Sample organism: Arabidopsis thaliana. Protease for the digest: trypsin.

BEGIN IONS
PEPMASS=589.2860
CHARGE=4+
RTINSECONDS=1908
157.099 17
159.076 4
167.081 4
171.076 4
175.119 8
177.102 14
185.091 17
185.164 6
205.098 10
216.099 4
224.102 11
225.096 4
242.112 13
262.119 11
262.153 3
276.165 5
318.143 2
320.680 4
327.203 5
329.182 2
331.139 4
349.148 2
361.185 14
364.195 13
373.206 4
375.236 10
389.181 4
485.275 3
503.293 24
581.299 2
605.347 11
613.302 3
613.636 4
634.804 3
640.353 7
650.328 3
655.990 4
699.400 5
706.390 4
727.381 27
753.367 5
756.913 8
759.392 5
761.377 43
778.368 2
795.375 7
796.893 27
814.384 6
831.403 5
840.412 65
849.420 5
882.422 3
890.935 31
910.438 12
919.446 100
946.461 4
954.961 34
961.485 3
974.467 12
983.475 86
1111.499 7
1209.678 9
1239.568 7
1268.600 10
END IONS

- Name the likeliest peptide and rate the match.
  PSGFGAGTSAPRPQSNDSHQLSR
How sure: 99%

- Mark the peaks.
  157.099 (a2) | 159.076 (GT internal) | 167.081 (b2-H2O) | 175.119 (y1) | 177.102 (GF-CO internal) | 185.091 (b2) | 205.098 (GF internal) | 216.099 (QS internal) | 224.102 (b3-H2O) | 225.096 (SH internal) | 242.112 (b3) | 262.119 (GFG internal) | 262.153 (y2) | 320.680 (y5^2+) | 329.182 (QLS internal) | 349.148 (SGFG internal) | 361.185 (a4) | 364.195 (y6^2+) | 375.236 (y3) | 389.181 (b4) | 485.275 (y4-H2O) | 503.293 (y4) | 613.302 (y17^3+) | 613.636 (y17^3+ M+1) | 634.804 (y11^2+) | 640.353 (y5) | 655.990 (y19^3+) | 727.381 (y6) | 761.377 (y13^2+) | 796.893 (y14^2+) | 814.384 (b17^2+) | 831.403 (y15-H2O^2+) | 840.412 (y15^2+) | 882.422 (y16-NH3^2+) | 890.935 (y16^2+) | 910.438 (y17-H2O^2+) | 919.446 (y17^2+) | 946.461 (y18-NH3^2+) | 954.961 (y18^2+) | 974.467 (y19-H2O^2+) | 983.475 (y19^2+) | 1268.600 (y11)

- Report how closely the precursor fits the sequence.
  The expected m/z is 589.2863, making the error -0.4 ppm.

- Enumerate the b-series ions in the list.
  b2, b3, b4 and b17.